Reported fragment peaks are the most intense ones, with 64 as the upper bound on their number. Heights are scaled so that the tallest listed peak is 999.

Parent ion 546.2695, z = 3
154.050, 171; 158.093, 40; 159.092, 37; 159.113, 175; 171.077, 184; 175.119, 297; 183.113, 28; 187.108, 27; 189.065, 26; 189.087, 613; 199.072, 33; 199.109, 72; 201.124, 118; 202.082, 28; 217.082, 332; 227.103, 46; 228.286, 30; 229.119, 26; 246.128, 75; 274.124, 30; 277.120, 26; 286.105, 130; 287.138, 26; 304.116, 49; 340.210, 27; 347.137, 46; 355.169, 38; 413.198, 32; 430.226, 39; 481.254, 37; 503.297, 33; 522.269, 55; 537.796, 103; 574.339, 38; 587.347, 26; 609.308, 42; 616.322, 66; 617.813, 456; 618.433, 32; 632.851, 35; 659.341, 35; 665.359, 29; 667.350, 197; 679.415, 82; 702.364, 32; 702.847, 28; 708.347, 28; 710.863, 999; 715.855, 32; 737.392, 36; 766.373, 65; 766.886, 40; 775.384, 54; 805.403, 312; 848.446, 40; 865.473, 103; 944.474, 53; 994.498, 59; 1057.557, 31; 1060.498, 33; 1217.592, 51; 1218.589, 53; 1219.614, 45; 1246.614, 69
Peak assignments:
y1-NH3: 158.09
immonium W: 159.09
int(SV-CO): 159.11
y1: 175.12
int(SV): 187.11
a2: 189.09
b2-H2O: 199.07
b2: 217.08
int(C(cam)L-CO): 246.13
int(C(cam)L): 274.12
int(FE): 277.12
b3-H2O: 286.11
y2-NH3: 287.14
b3: 304.12
int(SVC(cam)): 347.14
int(C(cam)LR): 430.23
y7^2+: 481.25
y4: 522.27
y8^2+: 537.80
y9^2+: 617.81
y10^2+: 667.35
y5: 708.35
y11^2+: 710.86
y12-H2O^2+: 766.37
y12^2+: 775.38
y6: 805.40
y7-NH3: 944.47
y8-NH3: 1057.56
y9-NH3: 1217.59
y9-NH3 M+1: 1218.59
Best match: SESVC(cam)LRPWAFER (high, 99%)
Formula: C72H109N21O21S | Calculated mass: 1635.7828 Da | Precursor mass error: +2.4 ppm | Backbone bonds with an ion: 10 of 12 | Protein match: Cuticlin-1 (A0A8R1WID7) | Residues: 113-125 | Taxon: Bombyx mori | Residues whose order the peaks leave open: A10-E12

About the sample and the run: Species: Bombyx mori. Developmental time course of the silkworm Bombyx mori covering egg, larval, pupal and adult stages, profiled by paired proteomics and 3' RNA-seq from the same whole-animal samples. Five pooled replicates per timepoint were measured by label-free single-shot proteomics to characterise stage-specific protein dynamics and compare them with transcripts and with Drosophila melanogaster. Recorded for this sample: material: whole animal; time: pupa, day 3 post-pupation; stage: pupa. The protease used was trypsin. The measurements used Orbitrap Exploris 480 as the mass spectrometer and HCD for fragmentation.